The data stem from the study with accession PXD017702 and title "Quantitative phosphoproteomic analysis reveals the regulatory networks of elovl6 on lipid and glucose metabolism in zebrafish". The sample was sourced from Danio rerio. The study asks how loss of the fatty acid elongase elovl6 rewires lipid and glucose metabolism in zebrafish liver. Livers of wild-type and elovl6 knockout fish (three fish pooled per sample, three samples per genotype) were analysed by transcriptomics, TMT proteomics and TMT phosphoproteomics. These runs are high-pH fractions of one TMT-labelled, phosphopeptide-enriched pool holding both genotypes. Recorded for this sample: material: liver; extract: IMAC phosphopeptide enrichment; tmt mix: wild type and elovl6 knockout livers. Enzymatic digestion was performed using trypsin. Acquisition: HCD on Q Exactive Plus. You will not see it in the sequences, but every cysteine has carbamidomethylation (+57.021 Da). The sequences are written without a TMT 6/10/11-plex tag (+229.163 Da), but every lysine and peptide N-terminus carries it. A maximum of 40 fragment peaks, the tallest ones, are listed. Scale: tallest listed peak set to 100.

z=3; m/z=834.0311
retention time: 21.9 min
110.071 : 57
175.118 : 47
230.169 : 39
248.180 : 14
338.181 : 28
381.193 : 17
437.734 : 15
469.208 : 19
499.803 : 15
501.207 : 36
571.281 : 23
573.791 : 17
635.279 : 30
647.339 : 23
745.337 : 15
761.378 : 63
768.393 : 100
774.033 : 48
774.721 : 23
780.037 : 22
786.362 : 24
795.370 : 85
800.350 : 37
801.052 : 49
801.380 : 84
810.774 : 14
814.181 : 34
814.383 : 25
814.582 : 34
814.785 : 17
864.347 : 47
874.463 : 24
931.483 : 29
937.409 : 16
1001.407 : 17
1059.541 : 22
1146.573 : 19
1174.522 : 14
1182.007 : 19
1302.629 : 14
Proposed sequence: GTMQNLGQSSS[+79.9663]VHGGDTPM[+15.9949]DR
Probability: 0.60
Lower-ranked matches: GTMQNLGQSS[+79.9663]SVHGGDTPM[+15.9949]DR, 0.35
Protein: Protein ITPRID2 isoform X1 (itprid2, A0AC58GHL7); Organism: Danio rerio; Observed mass: 2499.071 Da
Ion assignments (first sequence): 110.071 imm H | 175.118 y1 | 230.169 whole tag | 469.208 y9-CH4SO^2 | 501.207 y9^2 | 571.281 y5-CH4SO | 635.279 y5 | 647.339 b4 | 761.378 b5 | 800.350 y8-CH4SO | 864.347 y8 | 874.463 b6 | 931.483 b7 | 937.409 y9-CH4SO | 1001.407 y9 | 1059.541 b8 | 1146.573 b9 | 1302.629 b11-H3PO4